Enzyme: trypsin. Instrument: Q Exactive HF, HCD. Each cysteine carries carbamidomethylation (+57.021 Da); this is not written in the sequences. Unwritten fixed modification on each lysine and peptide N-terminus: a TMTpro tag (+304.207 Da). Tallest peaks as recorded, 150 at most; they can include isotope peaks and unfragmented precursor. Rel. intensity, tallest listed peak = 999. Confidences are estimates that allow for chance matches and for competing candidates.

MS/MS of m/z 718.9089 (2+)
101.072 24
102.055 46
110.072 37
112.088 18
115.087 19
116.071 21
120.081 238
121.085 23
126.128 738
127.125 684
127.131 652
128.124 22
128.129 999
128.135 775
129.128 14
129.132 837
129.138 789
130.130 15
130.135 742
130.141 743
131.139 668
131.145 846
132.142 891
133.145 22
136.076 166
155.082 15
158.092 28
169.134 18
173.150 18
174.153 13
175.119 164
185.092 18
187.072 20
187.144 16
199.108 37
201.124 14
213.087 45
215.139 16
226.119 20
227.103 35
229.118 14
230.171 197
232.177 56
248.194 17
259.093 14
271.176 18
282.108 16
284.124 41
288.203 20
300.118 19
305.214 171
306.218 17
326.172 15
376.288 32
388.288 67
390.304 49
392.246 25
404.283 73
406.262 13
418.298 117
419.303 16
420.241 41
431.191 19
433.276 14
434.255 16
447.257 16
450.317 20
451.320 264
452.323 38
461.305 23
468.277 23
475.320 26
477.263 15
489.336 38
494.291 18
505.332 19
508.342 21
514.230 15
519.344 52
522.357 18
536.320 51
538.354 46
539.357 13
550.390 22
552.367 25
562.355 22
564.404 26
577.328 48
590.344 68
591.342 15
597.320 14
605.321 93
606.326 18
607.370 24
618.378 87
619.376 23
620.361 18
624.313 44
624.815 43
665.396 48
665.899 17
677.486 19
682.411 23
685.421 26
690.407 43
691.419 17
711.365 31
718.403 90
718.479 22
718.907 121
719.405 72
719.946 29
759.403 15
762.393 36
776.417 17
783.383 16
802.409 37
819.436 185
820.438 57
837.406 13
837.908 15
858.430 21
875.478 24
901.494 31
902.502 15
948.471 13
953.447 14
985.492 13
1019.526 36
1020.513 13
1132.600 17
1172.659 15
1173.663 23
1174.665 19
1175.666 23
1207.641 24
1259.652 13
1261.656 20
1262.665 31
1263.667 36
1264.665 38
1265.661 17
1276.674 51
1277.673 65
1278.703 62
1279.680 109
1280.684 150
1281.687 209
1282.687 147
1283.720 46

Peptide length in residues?
It has 10 residues.

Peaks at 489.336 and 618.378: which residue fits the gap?
Taking the difference yields 129.042, in agreement with glutamate (E), residue mass 129.043.

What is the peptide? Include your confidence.
- LAEPGEFTLR (99%)

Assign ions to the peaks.
175.12 = y1 +R | 288.20 = y2 +L | 536.32 = y4 +FT | 819.44 = y7 +PGE | 948.47 = y8 +E | 418.30 = b1 +L | 489.34 = b2 +A | 618.38 = b3 +E | 901.49 = b6 +PGE | 158.09 = y1-NH3 | 271.18 = y2-NH3 | 802.41 = y7-NH3 | 390.30 = a1 | 718.91 = p^2 | 284.12 = internal-EPG | 431.19 = internal-PGEF | 102.06 = imm E | 112.09 = imm R-NH3 | 120.08 = imm F | 305.21 = intact tag | 126.13 = reporter ion | 127.13 = reporter ion | 127.13 = reporter ion | 128.12 = reporter ion | 128.13 = reporter ion | 128.14 = reporter ion | 129.13 = reporter ion | 129.13 = reporter ion | 129.14 = reporter ion | 130.13 = reporter ion | 130.14 = reporter ion | 130.14 = reporter ion | 131.14 = reporter ion | 131.15 = reporter ion | 132.14 = reporter ion | 133.15 = reporter ion | 121.09 = imm F iso1 | 306.22 = intact tag iso1 | 419.30 = b1 iso1 | 619.38 = b3 iso1 | 719.41 = p^2 iso1 | 820.44 = y7 iso1 | 902.50 = b6 iso1

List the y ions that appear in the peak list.
y1, y2, y4, y7 and y8.

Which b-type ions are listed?
b1, b2, b3 and b6.

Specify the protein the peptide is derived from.
(thale cress) hypothetical protein (AT9943_LOCUS5793, A0A7G2E5H3), residues 875 to 884; it is shared, with other genes numbering 4.